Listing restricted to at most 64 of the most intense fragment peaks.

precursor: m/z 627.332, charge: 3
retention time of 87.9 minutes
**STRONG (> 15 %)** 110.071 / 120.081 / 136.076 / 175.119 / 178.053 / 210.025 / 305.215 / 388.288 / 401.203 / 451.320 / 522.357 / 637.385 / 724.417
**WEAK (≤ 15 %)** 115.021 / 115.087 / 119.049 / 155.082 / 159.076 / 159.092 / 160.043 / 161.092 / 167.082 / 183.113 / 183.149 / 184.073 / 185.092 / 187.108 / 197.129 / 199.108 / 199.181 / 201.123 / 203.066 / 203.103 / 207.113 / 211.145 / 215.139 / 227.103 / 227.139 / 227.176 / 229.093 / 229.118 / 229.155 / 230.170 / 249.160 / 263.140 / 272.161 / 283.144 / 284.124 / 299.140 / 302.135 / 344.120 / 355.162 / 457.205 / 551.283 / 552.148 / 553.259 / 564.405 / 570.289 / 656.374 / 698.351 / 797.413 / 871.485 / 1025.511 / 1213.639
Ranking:
  NNDLILYYFSDAK(+304.21): confident, 99%
PTMs: a TMTpro tag on K13
Theoretical neutral mass: 1878.9688 Da
Matched intensity: 46%
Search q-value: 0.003
Source protein: Long-chain-fatty-acid--CoA ligase 5 (Acsl5, Q8JZR0)
Protein's organism: Mus musculus
Precursor neutral mass: 1878.974 Da
Order taken from the database: L6-Y8
Assignments: Imm-F 120.081 | Imm-Y 136.076 | int(LI-CO) 199.181 | int(DL-CO) 201.123 | int(SD) 203.066 | int(LI) 227.176 | b_2+ 229.093 | int(DL) 229.118 | intact tag 305.215 | b_3+ 344.120 | y_1+ 451.320 | b_4+ 457.205 | y_2+ 522.357 | b_5-NH3+ 553.259 | b_5+ 570.289 | y_3+ 637.385 | y_4+ 724.417 | y_5+ 871.485

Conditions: The study covers Acyrthosiphon pisum and Mus musculus. Conditions of this sample: material: tissue membrane protein fraction (pooled TMT mix of six tissues); tmt channels: kidney, heart, brain, liver, brown adipose tissue, white adipose tissue (2 replicates each), tissue mixture; extract: SDC-ACE enriched de-palmitoylated peptides; method: TMTpro labelling, high pH RP fractionation, Orbitrap Exploris 480, HCD; fraction: high pH fraction 05. Protease used: trypsin. How were the ions fragmented? By HCD.